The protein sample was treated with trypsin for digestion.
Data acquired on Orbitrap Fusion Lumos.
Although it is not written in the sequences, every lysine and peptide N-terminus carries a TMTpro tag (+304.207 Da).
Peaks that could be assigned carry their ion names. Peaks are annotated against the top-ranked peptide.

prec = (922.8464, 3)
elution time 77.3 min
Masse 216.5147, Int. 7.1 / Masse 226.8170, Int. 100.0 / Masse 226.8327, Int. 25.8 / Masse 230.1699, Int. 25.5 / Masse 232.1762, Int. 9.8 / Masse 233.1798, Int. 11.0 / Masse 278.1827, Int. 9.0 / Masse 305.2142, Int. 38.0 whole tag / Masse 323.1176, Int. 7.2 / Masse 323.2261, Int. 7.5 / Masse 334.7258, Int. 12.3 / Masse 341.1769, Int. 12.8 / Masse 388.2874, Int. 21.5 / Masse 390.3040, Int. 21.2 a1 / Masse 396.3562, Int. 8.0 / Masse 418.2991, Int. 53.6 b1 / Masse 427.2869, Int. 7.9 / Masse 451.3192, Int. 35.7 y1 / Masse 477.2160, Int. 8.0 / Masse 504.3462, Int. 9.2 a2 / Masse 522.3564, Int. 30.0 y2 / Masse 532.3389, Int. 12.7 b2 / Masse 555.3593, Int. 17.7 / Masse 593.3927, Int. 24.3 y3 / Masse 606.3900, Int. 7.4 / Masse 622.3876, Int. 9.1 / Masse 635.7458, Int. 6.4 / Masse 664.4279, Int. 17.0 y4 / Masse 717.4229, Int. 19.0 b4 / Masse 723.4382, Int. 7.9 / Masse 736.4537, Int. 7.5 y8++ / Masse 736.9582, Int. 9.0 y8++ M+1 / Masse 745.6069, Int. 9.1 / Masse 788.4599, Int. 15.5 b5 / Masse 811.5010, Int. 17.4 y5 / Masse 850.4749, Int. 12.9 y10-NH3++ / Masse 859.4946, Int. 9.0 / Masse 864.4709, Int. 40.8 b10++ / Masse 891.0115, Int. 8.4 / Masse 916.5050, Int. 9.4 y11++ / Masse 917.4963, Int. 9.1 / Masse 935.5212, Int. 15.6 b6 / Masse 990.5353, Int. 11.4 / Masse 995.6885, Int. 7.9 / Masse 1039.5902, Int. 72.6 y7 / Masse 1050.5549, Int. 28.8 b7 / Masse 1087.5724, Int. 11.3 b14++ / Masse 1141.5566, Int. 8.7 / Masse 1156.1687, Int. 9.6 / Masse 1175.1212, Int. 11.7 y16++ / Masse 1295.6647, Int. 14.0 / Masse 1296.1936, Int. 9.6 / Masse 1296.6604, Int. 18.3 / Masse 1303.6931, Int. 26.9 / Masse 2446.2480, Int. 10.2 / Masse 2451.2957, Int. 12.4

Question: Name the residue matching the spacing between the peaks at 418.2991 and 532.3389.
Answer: That is a gap of 114.0398, so it matches asparagine (N) (residue mass 114.0429).

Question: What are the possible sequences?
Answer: INGQAFDMNKPMFAAAK, probability 0.99

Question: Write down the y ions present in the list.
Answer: y1, y2, y3, y4, y5, y7, y8, y11 and y16.

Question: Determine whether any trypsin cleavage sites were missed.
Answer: No missed cleavages.